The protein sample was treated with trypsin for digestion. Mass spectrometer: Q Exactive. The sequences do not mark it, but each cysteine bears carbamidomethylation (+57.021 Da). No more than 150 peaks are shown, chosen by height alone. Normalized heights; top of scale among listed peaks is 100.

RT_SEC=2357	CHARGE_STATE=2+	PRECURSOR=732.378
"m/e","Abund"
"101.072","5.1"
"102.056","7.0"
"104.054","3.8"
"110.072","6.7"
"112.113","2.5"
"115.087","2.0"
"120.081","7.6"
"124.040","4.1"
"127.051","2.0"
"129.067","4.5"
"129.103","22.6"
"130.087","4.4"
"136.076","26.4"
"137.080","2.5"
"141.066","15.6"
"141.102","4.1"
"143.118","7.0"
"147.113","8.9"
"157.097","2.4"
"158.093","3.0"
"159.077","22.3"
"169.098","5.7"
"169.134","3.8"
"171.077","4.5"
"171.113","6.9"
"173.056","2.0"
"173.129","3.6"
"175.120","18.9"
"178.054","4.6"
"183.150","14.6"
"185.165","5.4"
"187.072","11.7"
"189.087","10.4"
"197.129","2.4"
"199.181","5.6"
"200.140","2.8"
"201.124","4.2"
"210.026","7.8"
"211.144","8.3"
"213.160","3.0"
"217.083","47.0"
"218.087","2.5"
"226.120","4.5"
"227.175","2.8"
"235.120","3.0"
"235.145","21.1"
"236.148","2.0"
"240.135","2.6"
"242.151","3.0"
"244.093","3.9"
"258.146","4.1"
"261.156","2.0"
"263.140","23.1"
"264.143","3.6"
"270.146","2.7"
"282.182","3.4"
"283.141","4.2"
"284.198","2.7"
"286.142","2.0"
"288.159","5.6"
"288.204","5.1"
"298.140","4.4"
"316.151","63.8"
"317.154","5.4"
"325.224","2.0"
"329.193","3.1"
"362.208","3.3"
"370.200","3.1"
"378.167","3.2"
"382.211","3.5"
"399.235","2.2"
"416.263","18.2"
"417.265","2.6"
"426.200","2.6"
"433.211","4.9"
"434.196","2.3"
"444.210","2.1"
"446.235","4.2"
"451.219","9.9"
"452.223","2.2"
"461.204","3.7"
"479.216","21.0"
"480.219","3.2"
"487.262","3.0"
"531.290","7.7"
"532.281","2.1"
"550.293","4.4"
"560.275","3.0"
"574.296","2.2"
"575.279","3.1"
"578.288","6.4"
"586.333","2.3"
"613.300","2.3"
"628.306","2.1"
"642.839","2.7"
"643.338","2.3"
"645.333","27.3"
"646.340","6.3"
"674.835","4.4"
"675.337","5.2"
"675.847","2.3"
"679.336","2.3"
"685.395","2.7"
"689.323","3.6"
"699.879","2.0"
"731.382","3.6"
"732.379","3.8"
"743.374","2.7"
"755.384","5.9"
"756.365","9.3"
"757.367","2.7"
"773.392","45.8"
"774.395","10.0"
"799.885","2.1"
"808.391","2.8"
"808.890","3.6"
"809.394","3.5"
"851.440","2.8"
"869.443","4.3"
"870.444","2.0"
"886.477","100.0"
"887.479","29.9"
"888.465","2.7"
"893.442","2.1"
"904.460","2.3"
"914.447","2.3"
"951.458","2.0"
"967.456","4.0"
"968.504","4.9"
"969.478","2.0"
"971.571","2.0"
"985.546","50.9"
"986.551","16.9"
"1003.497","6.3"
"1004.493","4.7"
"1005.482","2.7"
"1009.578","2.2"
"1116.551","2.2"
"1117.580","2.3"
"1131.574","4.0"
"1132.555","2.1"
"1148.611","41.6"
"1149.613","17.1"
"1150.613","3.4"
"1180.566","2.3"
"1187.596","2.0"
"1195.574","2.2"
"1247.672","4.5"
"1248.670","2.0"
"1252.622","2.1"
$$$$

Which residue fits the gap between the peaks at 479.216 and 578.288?
The gap equals 99.072 and corresponds to valine (V), which has a residue mass of 99.068.

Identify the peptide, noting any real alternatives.
TDVYVLQNDQLR
P(correct): 99%

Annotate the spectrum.
101.072,Q immonium
136.076,Y immonium
137.080,Y immonium M+1
158.093,y1-NH3
175.120,y1
185.165,internal-VL-CO
189.087,a2
213.160,internal-VL
217.083,b2
218.087,b2 M+1
235.145,internal-VY-CO
236.148,internal-VY-CO M+1
242.151,internal-LQ
244.093,internal-DQ
263.140,internal-VY
264.143,internal-VY M+1
288.159,a3
288.204,y2
298.140,b3-H2O
316.151,b3
317.154,b3 M+1
362.208,internal-VYV
378.167,internal-DVY
399.235,y3-NH3
416.263,y3
417.265,y3 M+1
451.219,a4
452.223,a4 M+1
461.204,b4-H2O
479.216,b4
480.219,b4 M+1
531.290,y4
550.293,a5
560.275,b5-H2O
578.288,b5
628.306,y5-NH3
645.333,y5
646.340,y5 M+1
732.379,p²⁺
755.384,y6-H2O
756.365,y6-NH3
757.367,y6-NH3 M+1
773.392,y6
774.395,y6 M+1
869.443,y7-NH3
870.444,y7-NH3 M+1
886.477,y7
887.479,y7 M+1
985.546,y8
986.551,y8 M+1
1131.574,y9-NH3
1148.611,y9
1149.613,y9 M+1
1150.613,y9 M+2
1247.672,y10
1248.670,y10 M+1

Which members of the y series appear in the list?
y1, y2, y3, y4, y5, y6, y7, y8, y9 and y10.

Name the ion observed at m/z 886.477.
m/z 886.477 is assigned as y7, that is, the last 7 residues (LQNDQLR), charge 1+.